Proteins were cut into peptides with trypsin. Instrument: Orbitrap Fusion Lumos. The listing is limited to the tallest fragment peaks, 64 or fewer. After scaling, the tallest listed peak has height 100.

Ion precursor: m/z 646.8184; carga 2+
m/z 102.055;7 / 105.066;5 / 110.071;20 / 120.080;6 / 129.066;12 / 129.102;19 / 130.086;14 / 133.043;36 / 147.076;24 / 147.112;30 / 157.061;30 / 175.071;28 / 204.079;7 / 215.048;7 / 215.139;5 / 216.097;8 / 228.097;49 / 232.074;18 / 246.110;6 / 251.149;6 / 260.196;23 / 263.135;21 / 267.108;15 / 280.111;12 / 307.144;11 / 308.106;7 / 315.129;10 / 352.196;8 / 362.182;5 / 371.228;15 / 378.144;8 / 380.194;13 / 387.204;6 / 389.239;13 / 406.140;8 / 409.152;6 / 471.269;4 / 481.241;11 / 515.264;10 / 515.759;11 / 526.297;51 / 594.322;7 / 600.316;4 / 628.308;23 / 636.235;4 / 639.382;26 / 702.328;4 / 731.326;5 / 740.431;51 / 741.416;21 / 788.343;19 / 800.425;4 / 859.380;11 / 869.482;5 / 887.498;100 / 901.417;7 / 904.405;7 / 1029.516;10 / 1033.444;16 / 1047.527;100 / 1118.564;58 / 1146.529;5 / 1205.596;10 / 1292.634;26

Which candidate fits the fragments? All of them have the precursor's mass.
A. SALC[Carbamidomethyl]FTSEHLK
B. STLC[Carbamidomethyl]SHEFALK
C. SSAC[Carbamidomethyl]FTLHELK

C - SSAC[Carbamidomethyl]FTLHELK. The matched b and y ions number 6 for A, 5 for B and 16 for C.

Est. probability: 99%
What each peak is:
102.055	immonium E
110.071	immonium H
120.080	immonium F
129.102	y(1)-H2O
130.086	y(1)-NH3
133.043	immonium C(cam)
147.076	a(2)
147.112	y(1)
157.061	b(2)-H2O
175.071	b(2)
204.079	internal AC[Carbamidomethyl]-CO
215.139	internal TL
228.097	b(3)-H2O
232.074	internal AC[Carbamidomethyl]
246.110	b(3)
251.149	internal LH
260.196	y(2)
267.108	internal HE
280.111	internal C[Carbamidomethyl]F-CO
308.106	internal C[Carbamidomethyl]F
352.196	internal TLH
362.182	internal LHE-H2O
371.228	y(3)-H2O
378.144	a(4)
380.194	internal LHE
389.239	y(3)
406.140	b(4)
409.152	internal C[Carbamidomethyl]FT
481.241	internal TLHE
515.264	y(8)-H2O 2+
515.759	y(8)-NH3 2+
526.297	y(4)
639.382	y(5)
740.431	y(6)
869.482	y(7)-H2O
887.498	y(7)
904.405	b(8)
1029.516	y(8)-H2O
1033.444	b(9)
1047.527	y(8)
1118.564	y(9)
1146.529	b(10)
1205.596	y(10)
1292.634	precursor